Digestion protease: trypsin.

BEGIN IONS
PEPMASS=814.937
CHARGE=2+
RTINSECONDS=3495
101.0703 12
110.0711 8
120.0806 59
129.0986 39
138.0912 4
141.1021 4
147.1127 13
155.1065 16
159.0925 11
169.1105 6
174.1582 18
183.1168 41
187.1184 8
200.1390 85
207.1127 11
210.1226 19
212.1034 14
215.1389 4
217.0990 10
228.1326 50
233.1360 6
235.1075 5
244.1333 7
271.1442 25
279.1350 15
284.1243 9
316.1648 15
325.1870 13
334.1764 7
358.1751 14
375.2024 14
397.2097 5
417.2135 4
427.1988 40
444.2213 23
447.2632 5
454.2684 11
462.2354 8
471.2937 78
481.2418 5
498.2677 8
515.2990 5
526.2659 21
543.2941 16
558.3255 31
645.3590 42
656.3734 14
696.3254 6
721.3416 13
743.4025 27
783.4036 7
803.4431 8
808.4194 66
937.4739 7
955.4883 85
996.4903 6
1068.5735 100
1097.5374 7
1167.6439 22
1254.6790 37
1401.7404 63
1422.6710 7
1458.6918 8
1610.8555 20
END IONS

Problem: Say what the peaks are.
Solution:
* 101.0703 = a1
* 120.0806 = F immonium
* 147.1127 = y1
* 200.1390 = a2
* 207.1127 = FS-CO internal
* 210.1226 = b2-H2O
* 212.1034 = PN internal
* 217.0990 = FS-H2O internal
* 228.1326 = b2
* 235.1075 = FS internal
* 316.1648 = VFS-H2O internal
* 325.1870 = PNL internal
* 334.1764 = VFS internal
* 358.1751 = b3-NH3
* 375.2024 = b3
* 444.2213 = b4-H2O
* 447.2632 = FSVL internal
* 454.2684 = y4-NH3
* 462.2354 = b4
* 471.2937 = y4
* 543.2941 = b5-H2O
* 558.3255 = y5
* 645.3590 = y6
* 656.3734 = b6-H2O
* 803.4431 = b7-H2O
* 808.4194 = y7
* 937.4739 = y8-H2O
* 955.4883 = y8
* 1068.5735 = y9
* 1167.6439 = y10
* 1254.6790 = y11
* 1401.7404 = y12

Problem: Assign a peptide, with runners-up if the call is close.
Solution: QVFSVLFYSSPNLK, very high, 99%

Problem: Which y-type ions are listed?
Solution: y1, y4, y5, y6, y7, y8, y9, y10, y11 and y12.

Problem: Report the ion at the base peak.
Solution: The m/z 1068.5735 peak is y9, meaning the last 9 residues (LFYSSPNLK), charge 1+.

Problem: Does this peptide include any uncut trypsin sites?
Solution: None were missed.

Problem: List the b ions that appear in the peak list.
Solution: b2, b3 and b4.